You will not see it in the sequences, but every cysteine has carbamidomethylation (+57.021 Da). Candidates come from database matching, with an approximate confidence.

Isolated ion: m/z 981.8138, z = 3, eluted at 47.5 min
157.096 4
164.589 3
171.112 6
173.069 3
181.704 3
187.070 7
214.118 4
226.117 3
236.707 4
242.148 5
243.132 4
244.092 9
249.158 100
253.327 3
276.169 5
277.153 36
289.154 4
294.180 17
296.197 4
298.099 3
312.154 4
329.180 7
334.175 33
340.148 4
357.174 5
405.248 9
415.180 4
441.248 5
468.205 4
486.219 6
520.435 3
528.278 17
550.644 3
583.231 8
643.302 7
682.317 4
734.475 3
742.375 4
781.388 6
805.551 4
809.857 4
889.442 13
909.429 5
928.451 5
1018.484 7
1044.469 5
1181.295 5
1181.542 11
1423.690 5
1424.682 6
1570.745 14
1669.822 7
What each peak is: y2 +FK 294.180, y3 +F 441.248, y4 +S 528.278, y5 +D 643.302, y6 +V 742.375, y7 +F 889.442, y8 +E 1018.484, y9 +Y 1181.542, y11 +NK 1423.690, y12 +F 1570.745, y13 +V 1669.822, b2 +YI 277.153, b3 +G 334.175, y2-18 276.169, a2 249.158, int. GV 157.096, int. IG 171.112, int. GE 187.070, int. GVG 214.118, int. LQ 242.148, int. IE 243.132, int. GEG 244.092, int. DLQ 357.174, int. GIED 415.180, int. EDLQ 486.219, y11+i 1424.682
First choice: YIGVGEGIEDLQVFNKYEFVDSFFK
Certainty: 0.99
Modifications: none; Elemental formula: C140H199N29O41; Error: -6.2 ppm; Matched intensity: 75%; From protein: Signal recognition particle receptor FtsY (ftsY, A5F9Y8); Location: 293-317; Organism: Flavobacterium johnsoniae; Neutral mass: 2942.420 Da

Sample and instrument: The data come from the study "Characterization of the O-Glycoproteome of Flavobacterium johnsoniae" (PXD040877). Taxon: Flavobacterium johnsoniae UW101. Recorded for this sample: strain: UW101; material: soluble fraction; extract: SDS-PAGE gel bands, trypsin digest. Proteins were subjected to digestion with trypsin. Acquisition was done on Orbitrap Fusion Lumos.